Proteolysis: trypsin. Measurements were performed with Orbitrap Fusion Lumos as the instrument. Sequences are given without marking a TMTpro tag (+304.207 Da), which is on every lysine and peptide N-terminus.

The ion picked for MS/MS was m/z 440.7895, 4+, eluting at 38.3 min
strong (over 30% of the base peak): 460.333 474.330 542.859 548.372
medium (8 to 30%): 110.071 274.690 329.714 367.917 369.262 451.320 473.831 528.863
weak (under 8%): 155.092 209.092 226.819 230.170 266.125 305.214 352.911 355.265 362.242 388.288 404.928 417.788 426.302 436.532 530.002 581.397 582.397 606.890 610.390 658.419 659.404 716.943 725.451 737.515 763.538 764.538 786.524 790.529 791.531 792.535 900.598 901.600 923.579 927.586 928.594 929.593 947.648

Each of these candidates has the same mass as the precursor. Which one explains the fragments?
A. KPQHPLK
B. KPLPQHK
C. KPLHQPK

Answer: C
Matched ions (b and y): 4 for A, 6 for B and 12 for C.

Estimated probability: 0.99
Fragment assignments:
474.330  b3²⁺
548.372  y2
542.859  b4²⁺
369.262  b1²⁺
451.320  y1
110.071  imm H
274.690  y2²⁺
436.532  prec-NH3⁴⁺
305.214  intact tag
404.928  b5³⁺
417.788  b2²⁺
659.404  y3-NH3
362.242  b4³⁺
737.515  b1
266.125  int HQ
606.890  b5²⁺
658.419  y3-H2O
947.648  b3